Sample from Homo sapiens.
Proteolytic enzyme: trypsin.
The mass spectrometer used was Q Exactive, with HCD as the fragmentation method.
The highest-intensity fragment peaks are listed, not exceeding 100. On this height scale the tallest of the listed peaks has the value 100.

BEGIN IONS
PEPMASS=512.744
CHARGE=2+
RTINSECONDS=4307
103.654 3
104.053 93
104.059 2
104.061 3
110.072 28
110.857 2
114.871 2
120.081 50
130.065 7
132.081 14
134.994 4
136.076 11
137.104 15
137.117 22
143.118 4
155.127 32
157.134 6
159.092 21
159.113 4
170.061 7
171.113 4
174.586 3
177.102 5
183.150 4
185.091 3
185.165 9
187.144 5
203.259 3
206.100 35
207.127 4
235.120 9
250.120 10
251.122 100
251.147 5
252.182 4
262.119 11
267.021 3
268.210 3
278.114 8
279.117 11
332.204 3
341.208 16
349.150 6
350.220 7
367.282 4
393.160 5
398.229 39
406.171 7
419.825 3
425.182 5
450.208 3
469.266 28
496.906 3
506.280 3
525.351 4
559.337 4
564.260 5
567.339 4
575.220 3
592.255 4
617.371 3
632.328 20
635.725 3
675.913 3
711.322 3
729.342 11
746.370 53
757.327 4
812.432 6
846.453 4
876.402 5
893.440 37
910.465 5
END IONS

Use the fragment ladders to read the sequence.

Taking the precursor at m/z 512.744 with its charge of 2+, we get a neutral mass of 1023.473 Da.

y ladder, starting at 19.018 for water plus a proton, read from the C-terminus:
y1 155.127: +136.109 = K(+8.01)
y2 341.208: +186.081 = W
y3 398.229: +57.021 = G
y4 469.266: +71.037 = A
y5 632.328: +163.062 = Y
y6 746.370: +114.042 = N
y7 893.440: +147.070 = F
What is left from the last y ion to MH+: 131.04 = M

In the b series, reading runs from the N-terminus and begins at a proton (1.007):
b2 279.117: +278.110 = a gap that could be D + Y, or F + M
b3 393.160: +114.043 = N

MFNYAGWK[Label:13C(6)15N(2)], calculated mass 1023.473 Da, is the peptide that was matched.

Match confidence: 0.99
Peak identities: y1 = 155.13 | y2 = 341.21 | y3 = 398.23 | y4 = 469.27 | y5 = 632.33 | y6 = 746.37 | y7 = 893.44 | b2 = 279.12 | b3 = 393.16 | y1-H2O = 137.12 | y6-NH3 = 729.34 | a2 = 251.12 | internal NY-CO = 250.12 | internal FN = 262.12 | internal NY = 278.11 | internal NYA = 349.15 | internal NYAG = 406.17 | internal FNY = 425.18 | imm. M = 104.05 | imm. F = 120.08 | imm. Y = 136.08 | imm. W = 159.09